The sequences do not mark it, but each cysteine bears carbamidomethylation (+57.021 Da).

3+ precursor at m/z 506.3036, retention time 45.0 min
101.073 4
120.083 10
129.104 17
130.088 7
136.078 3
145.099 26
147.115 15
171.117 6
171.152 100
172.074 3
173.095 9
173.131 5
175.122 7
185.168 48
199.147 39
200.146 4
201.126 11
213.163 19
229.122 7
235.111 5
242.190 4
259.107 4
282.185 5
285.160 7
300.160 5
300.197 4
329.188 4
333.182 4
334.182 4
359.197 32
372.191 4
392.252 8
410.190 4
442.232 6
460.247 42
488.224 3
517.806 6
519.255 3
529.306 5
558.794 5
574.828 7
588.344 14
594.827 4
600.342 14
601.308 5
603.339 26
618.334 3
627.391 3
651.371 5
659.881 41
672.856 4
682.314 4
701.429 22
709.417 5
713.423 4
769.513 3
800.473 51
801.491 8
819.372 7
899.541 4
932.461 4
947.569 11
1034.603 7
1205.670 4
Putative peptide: VVLGNSFVLKPSEK
How sure: high, 99%
Competing matches: none in contention
Modifications: none; Molecular formula: C70H117N17O20; Monoisotopic mass: 1515.8661 Da; Matched intensity: 66%; Bond coverage: 10 of 13; Neutral mass: 1515.889 Da; Stretches of unproven order: F7-V8, P11-E13
Assigned peaks: {"120.083": "imm. F", "129.104": "y1-H2O", "130.088": "y1-NH3", "147.115": "y1", "171.117": "LG internal", "171.152": "a2", "172.074": "GN internal", "173.095": "y3-H2O++", "185.168": "VL-CO internal", "199.147": "b2", "213.163": "VL internal", "235.111": "SF internal", "242.190": "LK internal", "259.107": "GNS internal", "285.160": "LGN internal", "334.182": "SFV internal", "372.191": "LGNS internal", "442.232": "y4-H2O", "460.247": "y4", "517.806": "y9++", "574.828": "y10++", "588.344": "y5", "594.827": "y11-NH3++", "603.339": "y11++", "651.371": "y12-NH3++", "659.881": "y12++", "701.429": "y6", "709.417": "y13++", "947.569": "y8", "1034.603": "y9", "1205.670": "y11"}

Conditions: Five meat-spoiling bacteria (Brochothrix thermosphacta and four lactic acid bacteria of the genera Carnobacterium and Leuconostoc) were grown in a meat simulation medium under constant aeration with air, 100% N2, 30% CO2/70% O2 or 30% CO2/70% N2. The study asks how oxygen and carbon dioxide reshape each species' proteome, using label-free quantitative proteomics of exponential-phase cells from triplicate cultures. Experimental condition: material: bacterial cells; medium: meat simulation medium; time: exponential growth phase. Protease for the digest: trypsin. The measurements used Q Exactive HF-X as the mass spectrometer and HCD for fragmentation.